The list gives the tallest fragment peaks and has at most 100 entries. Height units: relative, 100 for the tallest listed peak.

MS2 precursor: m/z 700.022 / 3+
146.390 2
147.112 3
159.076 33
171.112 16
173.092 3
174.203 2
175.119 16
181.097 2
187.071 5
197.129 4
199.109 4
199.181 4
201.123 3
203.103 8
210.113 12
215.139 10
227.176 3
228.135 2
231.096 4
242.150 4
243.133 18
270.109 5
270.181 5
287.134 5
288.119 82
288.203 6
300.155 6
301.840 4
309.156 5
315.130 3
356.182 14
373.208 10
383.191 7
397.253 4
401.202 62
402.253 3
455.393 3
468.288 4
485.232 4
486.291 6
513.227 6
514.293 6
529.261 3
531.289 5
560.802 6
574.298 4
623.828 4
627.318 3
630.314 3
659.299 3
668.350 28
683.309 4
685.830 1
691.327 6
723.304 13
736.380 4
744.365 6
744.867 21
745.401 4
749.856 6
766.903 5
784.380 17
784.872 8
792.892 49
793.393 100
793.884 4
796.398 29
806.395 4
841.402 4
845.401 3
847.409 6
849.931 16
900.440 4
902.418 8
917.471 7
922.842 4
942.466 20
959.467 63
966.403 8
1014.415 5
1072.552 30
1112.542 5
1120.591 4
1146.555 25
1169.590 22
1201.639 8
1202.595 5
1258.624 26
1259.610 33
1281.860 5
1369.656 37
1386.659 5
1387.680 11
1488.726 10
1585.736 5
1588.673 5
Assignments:
175.119,y1 +R
288.203,y2 +I
531.289,y4 +EN
668.350,y5 +H
796.398,y6 +Q
959.467,y7 +Y
1072.552,y8 +I
1258.624,y10 +GE
744.365,y12²⁺ +TQ
792.892,y13²⁺ +P
159.076,b2 +TG
288.119,b3 +E
401.202,b4 +L
514.293,b5 +I
1369.656,y11-NH3
270.109,b3-H2O
383.191,b4-H2O
373.208,a4
486.291,a5
171.112,internal-PT-CO
181.097,internal-PT-H2O
187.071,internal-GE
199.109,internal-PT
199.181,internal-LI-CO
215.139,internal-EL-CO
227.176,internal-LI
228.135,internal-NI
243.133,internal-EL
287.134,internal-TQG
300.155,internal-GEL
315.130,internal-QGE
513.227,internal-PTQGE
Proposed peptides:
- TGELIPTQGEIYQHENIR - firm, 99%
Chemical formula: C91H144N26O31
Monoisotopic mass: 2097.0491 Da
Bond coverage: 13 of 17
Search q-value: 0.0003
Protein match: Elongation factor 3 (SMACR_03040, A0A8S8ZNZ7)
Position in protein: 727-744
Taxon: Sordaria macrospora
Observed mass: 2097.044 Da
Stretches of unproven order: T1-G2, T7-Q8, G9-E10, E15-N16

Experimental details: The sample was prepared from Sordaria macrospora. Conditions of this sample: strain: R19027 (wild type); genotype: wild type; genome: PRJNA391581; material: mycelium; time: 7 days; medium: BMM liquid medium; method: trypsin digestion, pH 8. Protein cleavage by trypsin.